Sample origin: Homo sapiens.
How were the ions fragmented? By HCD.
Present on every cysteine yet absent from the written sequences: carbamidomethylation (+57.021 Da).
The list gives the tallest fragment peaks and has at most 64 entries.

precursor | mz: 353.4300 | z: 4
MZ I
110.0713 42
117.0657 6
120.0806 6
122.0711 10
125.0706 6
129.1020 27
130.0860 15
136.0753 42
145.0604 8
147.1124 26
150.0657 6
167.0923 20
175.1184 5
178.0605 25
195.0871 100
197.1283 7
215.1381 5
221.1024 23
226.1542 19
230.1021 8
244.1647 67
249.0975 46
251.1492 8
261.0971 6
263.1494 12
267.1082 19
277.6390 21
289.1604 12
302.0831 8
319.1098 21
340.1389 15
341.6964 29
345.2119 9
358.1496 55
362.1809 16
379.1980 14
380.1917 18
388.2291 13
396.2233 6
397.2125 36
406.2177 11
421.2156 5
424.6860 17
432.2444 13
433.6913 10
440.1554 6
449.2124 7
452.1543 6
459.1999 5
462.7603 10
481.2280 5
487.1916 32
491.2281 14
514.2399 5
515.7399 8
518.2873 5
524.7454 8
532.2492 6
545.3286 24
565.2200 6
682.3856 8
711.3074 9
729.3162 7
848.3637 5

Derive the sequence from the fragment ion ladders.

Precursor at m/z 353.4300 and 4+, hence neutral mass 1409.691 Da.

y ladder, starting at 19.018 for water plus a proton, read from the C-terminus:
y1 147.1124: +128.0946 = K
y2 244.1647: +97.0523 = P
y3 345.2119: +101.0472 = T
y4 432.2444: +87.0325 = S
y5 545.3286: +113.0842 = L/I
y6 682.3856: +137.0570 = H
Last y -> MH+ (whole peptide): 728.31 = an open gap

b ions in order from the N-terminus, measured from a proton (1.007):
b2 195.0871: +194.0798 = perhaps G + H (order unknown)
b3 358.1496: +163.0625 = Y
b4 487.1916: +129.0420 = E
b6 729.3162: +242.1246 = perhaps E + L/I, or K + N (order unknown)

Putting the steps together: (194.0798 Da)YE(242.1246 Da)HLSTPK. This is not a full sequence. L is written for L/I.

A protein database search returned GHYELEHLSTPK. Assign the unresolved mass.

GH weighs 194.080, for the gap of 194.0798.
LE weighs 242.127, for the gap of 242.1246.
Its calculated mass is 1409.694 Da, and the precursor gives 1409.691.

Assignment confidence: secure
Peak assignments: y1 (147.11), y2 (244.16), y3 (345.21), y4 (432.24), y5 (545.33), y6 (682.39), y6++ (341.70), y7++ (406.22), y8++ (462.76), b2 (195.09), b3 (358.15), b4 (487.19), b6 (729.32), b7++ (433.69), y1-H2O (129.10), y1-NH3 (130.09), y2-H2O (226.15), y7-H2O++ (397.21), b3-H2O (340.14), b6-H2O (711.31), b7-H2O (848.36), b7-H2O++ (424.69), b8-H2O++ (481.23), b9-H2O++ (524.75), a2 (167.09), a4 (459.20), internal EH-H2O (249.10), internal HL (251.15), internal EH (267.11), internal LEH-H2O (362.18), internal LEH (380.19), imm H (110.07), imm Y (136.08)